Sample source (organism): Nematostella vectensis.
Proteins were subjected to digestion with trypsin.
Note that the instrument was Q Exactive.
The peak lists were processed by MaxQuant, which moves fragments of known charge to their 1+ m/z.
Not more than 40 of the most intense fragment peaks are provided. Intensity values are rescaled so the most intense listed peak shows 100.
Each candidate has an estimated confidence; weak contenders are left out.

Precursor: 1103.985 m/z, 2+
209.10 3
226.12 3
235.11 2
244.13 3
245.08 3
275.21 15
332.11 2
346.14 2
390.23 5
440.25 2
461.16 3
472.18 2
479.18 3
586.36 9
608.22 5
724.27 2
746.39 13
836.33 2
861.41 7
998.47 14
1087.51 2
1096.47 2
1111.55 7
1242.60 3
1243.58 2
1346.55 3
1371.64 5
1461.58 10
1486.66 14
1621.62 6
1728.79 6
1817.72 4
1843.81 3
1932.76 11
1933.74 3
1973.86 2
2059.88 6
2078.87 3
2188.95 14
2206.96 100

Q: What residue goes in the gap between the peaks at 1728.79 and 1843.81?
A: The two peaks differ by 115.02; this matches aspartate (D), residue mass 115.03.

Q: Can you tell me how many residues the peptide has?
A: The peptide has 18 residues.

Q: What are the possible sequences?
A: FSEDEIDEMLHDC[Carbamidomethyl]PVDKK
Estimated confidence: confident

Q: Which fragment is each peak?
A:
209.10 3 unassigned
226.12 3 unassigned
235.11 2 b2
244.13 3 int. DK
245.08 3 int. ED
275.21 15 y2
332.11 2 int. SED
346.14 2 b3-18
390.23 5 y3
440.25 2 int. PVDK
461.16 3 unassigned
472.18 2 int. DC[Carbamidomethyl]PV
479.18 3 b4
586.36 9 y5
608.22 5 b5
724.27 2 unassigned
746.39 13 y6
836.33 2 b7
861.41 7 y7
998.47 14 y8
1087.51 2 unassigned
1096.47 2 unassigned
1111.55 7 y9
1242.60 3 y10
1243.58 2 unassigned
1346.55 3 b11
1371.64 5 y11
1461.58 10 b12
1486.66 14 y12
1621.62 6 b13
1728.79 6 y14
1817.72 4 b15
1843.81 3 y15
1932.76 11 b16
1933.74 3 unassigned
1973.86 2 unassigned
2059.88 6 y17
2078.87 3 unassigned
2188.95 14 unassigned
2206.96 100 prec

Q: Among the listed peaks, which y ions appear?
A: y2, y3, y5, y6, y7, y8, y9, y10, y11, y12, y14, y15 and y17.

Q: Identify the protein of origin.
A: EF-hand domain-containing protein (NEMVEDRAFT_v1g163008, A7RUX1), residues 134 to 151.